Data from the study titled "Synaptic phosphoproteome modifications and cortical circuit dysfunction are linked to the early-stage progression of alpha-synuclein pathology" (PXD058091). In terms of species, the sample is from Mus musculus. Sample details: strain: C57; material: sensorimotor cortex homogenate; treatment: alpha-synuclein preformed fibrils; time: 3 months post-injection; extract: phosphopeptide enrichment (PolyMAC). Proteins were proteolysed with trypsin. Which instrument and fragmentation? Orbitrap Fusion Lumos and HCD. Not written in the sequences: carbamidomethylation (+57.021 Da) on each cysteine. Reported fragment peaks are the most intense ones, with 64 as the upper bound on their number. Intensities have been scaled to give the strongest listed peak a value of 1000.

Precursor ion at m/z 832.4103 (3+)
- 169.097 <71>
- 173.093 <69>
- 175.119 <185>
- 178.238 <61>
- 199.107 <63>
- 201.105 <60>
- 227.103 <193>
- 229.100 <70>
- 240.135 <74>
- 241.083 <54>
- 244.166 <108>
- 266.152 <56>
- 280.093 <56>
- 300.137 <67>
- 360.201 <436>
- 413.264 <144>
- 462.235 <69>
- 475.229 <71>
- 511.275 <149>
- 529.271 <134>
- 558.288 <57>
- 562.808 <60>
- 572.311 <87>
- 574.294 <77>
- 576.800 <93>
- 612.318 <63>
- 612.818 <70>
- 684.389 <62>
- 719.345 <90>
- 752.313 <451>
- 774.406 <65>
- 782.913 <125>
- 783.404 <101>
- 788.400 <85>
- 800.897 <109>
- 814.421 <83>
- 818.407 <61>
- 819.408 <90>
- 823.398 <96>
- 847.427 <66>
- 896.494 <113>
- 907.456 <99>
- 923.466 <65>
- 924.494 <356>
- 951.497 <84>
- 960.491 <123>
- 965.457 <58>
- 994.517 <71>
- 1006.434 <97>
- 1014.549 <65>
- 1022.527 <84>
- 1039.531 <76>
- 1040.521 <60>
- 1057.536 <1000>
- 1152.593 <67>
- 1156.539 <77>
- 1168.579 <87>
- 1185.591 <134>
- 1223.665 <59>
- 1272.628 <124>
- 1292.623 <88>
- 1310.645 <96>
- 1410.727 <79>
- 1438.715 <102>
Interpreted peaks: 175.119 = y(1) +R, 360.201 = y(3) +GQ, 475.229 = y(4) +D, 574.294 = y(5) +V, 774.406 = y(7) +SL, 960.491 = y(9) +EG, 1057.536 = y(10) +P, 529.271 = y(10)++, 1185.591 = y(11) +Q, 1272.628 = y(12) +S, 413.264 = b(3) +RKQ, 924.494 = b(8), 511.275 = b(9)++ +P, 1152.593 = b(10) +M, 576.800 = b(10)++, 612.318 = b(11)++ +A, 1310.645 = b(12) +S, 1438.715 = b(13) +Q, 814.421 = y(8)-NH3, 1039.531 = y(10)-H2O, 1040.521 = y(10)-NH3, 1168.579 = y(11)-NH3, 907.456 = b(8)-NH3, 896.494 = a(8), 1410.727 = a(13), 199.107 = int PT, 201.105 = int PM-CO, 227.103 = int EP, 229.100 = int PM, 300.137 = int PMA, 612.818 = b(11)++ isotope
Suggested sequence: RKQPPTSEPMASQPEGSLVDGQR, 0.90
Mods: none | Precursor error: -5.8 ppm | Bonds covered: 13 of 22 | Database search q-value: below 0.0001 | Protein's organism: Mus musculus | Measured neutral mass: 2494.209 Da | Order not shown by the fragments: R1-Q3, P4-E8, E15-G16, S17-L18, G21-Q22